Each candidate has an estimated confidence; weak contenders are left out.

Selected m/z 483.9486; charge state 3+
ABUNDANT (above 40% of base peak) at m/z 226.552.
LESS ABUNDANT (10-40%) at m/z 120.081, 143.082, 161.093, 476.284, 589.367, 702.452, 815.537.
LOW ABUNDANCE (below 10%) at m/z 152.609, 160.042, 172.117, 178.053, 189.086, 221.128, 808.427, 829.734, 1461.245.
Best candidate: STFAEVIIIGGSKK
P(correct): 90%
Molecular formula: C66H112N16O20; Explained intensity: 40%; Bonds covered: 5 of 13; Precursor neutral mass: 1448.824 Da
Peak assignments:
476.284,y5
589.367,y6
702.452,y7
815.537,y8
189.086,b2
161.093,a2
120.081,F immonium

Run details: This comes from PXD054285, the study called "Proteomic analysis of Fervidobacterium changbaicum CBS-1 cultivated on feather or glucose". The biological source of the sample is Fervidobacterium changbaicum. Comparative shotgun proteomics of the thermophilic bacterium Fervidobacterium changbaicum CBS-1 grown anaerobically on chicken feather or glucose as sole carbon source. Cellular proteome and exoproteome were analysed to find enzymes involved in feather keratin degradation. Sample details: strain: CBS-1; genome: CP026721. The protease used was trypsin. For these measurements the instrument was Orbitrap Exploris 480.